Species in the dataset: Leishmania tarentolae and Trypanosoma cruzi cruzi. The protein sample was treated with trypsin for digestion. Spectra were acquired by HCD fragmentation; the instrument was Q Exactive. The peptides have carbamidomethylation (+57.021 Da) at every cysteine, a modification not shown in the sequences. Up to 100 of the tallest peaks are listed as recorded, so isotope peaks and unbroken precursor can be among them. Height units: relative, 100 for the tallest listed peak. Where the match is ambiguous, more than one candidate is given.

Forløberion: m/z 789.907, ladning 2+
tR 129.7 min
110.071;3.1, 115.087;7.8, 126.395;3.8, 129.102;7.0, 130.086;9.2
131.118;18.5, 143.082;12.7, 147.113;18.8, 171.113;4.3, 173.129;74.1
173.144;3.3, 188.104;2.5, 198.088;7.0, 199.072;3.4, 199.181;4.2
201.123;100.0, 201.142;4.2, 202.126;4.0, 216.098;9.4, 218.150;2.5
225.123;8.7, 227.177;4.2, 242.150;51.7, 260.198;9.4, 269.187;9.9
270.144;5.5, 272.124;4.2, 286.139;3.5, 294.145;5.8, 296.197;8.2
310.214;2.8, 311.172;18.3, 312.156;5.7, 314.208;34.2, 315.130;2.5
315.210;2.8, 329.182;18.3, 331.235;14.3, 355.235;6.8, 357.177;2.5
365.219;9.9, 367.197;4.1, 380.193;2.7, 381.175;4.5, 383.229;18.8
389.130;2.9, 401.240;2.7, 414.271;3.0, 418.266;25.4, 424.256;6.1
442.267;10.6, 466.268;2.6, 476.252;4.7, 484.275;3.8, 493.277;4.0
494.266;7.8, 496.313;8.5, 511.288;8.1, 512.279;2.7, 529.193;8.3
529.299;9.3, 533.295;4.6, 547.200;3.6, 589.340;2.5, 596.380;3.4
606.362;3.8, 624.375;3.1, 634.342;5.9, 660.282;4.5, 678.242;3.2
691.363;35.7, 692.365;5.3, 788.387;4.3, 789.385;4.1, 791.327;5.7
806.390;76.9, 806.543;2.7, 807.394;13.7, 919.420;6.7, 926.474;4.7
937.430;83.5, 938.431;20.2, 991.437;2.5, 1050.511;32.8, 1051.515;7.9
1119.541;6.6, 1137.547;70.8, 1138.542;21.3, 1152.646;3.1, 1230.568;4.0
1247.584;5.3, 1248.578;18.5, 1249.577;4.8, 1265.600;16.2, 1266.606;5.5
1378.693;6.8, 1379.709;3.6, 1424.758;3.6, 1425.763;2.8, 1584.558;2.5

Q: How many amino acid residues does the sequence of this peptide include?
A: Its length is 15 residues.

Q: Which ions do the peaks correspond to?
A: 129.10 y1-H2O+, 130.09 y1-NH3+, 147.11 y1+, 173.13 a2+, 188.10 int. QS-CO, 198.09 int. QS-H2O, 199.18 int. LL-CO, 201.12 b2+, 202.13 b2+ isotope, 216.10 int. QS, 227.18 int. LL, 242.15 int. LQ, 260.20 y2+, 296.20 b3-H2O+, 311.17 int. LQS-H2O, 314.21 b3+, 315.21 b3+ isotope, 329.18 int. LQS, 331.24 y3+, 355.24 int. LLQ, 389.13 int. N[Deamidated]GTD, 401.24 y4-NH3+, 414.27 a4+, 418.27 y4+, 424.26 b4-H2O+, 442.27 b4+, 511.29 b5-H2O+, 529.30 b5+, 533.30 y5+, 624.38 b6-H2O+, 634.34 y6+, 691.36 y7+, 692.37 y7+ isotope, 806.39 y8+, 807.39 y8+ isotope, 919.42 y9-H2O+, 937.43 y9+, 938.43 y9+ isotope, 1050.51 y10+, 1051.52 y10+ isotope, 1119.54 y11-H2O+, 1137.55 y11+, 1138.54 y11+ isotope, 1230.57 b12-H2O+, 1247.58 y12-H2O+, 1248.58 b12+, 1249.58 b12+ isotope, 1265.60 y12+, 1266.61 y12+ isotope, 1378.69 y13+

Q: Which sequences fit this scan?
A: SLLQSLMN[Deamidated]GTDSAIK - confident, 99%

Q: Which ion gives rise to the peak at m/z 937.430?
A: You are looking at y9+ at m/z 937.430, which corresponds to the last 9 residues (MNGTDSAIK), charge 1+.